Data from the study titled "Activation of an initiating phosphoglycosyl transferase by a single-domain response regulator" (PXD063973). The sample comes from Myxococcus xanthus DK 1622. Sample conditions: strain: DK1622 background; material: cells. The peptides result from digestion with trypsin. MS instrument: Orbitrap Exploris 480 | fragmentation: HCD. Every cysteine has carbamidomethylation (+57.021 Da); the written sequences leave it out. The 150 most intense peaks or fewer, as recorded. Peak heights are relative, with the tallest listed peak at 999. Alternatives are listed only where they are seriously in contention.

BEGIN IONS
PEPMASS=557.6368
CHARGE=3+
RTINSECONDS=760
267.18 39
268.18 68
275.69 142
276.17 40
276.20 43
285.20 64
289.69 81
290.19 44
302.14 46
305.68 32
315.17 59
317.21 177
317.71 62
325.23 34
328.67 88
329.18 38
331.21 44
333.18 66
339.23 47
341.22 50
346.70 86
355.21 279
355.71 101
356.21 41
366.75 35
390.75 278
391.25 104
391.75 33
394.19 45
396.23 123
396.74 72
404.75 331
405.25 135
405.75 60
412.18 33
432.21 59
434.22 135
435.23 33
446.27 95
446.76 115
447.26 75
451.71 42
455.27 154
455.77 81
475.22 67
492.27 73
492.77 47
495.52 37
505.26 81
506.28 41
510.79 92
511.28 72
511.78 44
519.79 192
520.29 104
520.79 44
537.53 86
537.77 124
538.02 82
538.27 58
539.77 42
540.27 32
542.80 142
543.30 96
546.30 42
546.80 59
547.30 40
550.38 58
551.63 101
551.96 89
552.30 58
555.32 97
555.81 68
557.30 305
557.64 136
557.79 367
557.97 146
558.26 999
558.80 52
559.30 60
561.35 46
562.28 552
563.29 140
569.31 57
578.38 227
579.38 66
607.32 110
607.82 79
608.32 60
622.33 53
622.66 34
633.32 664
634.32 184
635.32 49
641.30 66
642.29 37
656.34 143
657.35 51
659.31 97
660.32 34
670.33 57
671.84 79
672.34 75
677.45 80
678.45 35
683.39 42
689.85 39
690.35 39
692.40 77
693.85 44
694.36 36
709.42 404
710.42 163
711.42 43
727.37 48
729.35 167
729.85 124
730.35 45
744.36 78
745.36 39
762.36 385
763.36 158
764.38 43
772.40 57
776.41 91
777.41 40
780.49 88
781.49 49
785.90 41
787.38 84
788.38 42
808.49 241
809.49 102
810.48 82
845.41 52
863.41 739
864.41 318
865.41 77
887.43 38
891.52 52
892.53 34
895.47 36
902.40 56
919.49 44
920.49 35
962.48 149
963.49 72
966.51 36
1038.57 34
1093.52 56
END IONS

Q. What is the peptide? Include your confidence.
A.
1) KRPPVMVTEAGATEGK [99%]

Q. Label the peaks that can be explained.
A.
- b2-NH3, 268.18
- b2, 285.20
- b5 2+, 289.69
- b5 2+ 13C, 290.19
- internal TEA, 302.14
- y3-H2O, 315.17
- y3, 333.18
- b6-NH3 2+, 346.70
- b6 2+, 355.21
- b6 2+ 13C, 355.71
- b7-NH3 2+, 396.23
- b7-NH3 2+ 13C, 396.74
- b7 2+, 404.75
- b7 2+ 13C, 405.25
- y9 2+, 432.21
- y4, 434.22
- y4 13C, 435.23
- b8-H2O 2+, 446.27
- b8-NH3 2+, 446.76
- b8-NH3 2+ 13C, 447.26
- b8 2+, 455.27
- b8 2+ 13C, 455.77
- y5, 505.26
- b9-H2O 2+, 510.79
- b9-H2O 2+ 13C, 511.28
- b9-H2O 2+ 13C2, 511.78
- b9 2+, 519.79
- b9 2+ 13C, 520.29
- b9 2+ 13C2, 520.79
- b10-H2O 2+, 546.30
- b10-NH3 2+, 546.80
- b10-NH3 2+ 13C, 547.30
- a5, 550.38
- precursor-H2O 3+, 551.63
- precursor-H2O 3+ 13C, 551.96
- precursor-H2O 3+ 13C2, 552.30
- precursor 3+, 557.64
- b5-NH3, 561.35
- y6, 562.28
- y6 13C, 563.29
- b5, 578.38
- b5 13C, 579.38
- y7, 633.32
- y7 13C, 634.32
- y7 13C2, 635.32
- b6-NH3, 692.40
- y14 2+, 693.85
- b6, 709.42
- b6 13C, 710.42
- b6 13C2, 711.42
- y8-H2O, 744.36
- y8-H2O 13C, 745.36
- y8, 762.36
- y8 13C, 763.36
- a7, 780.49
- a7 13C, 781.49
- b7, 808.49
- b7 13C, 809.49
- y9, 863.41
- y9 13C, 864.41
- y9 13C2, 865.41
- b8-H2O, 891.52
- b8-H2O 13C, 892.53
- y10, 962.48
- y10 13C, 963.49
- b9, 1038.57
- y11, 1093.52
Probably mixed in: SRGSSPSLDEETGSRPAPVSGR [z=4] - b5 475.22, b7 659.31, y7 683.39, b9 887.43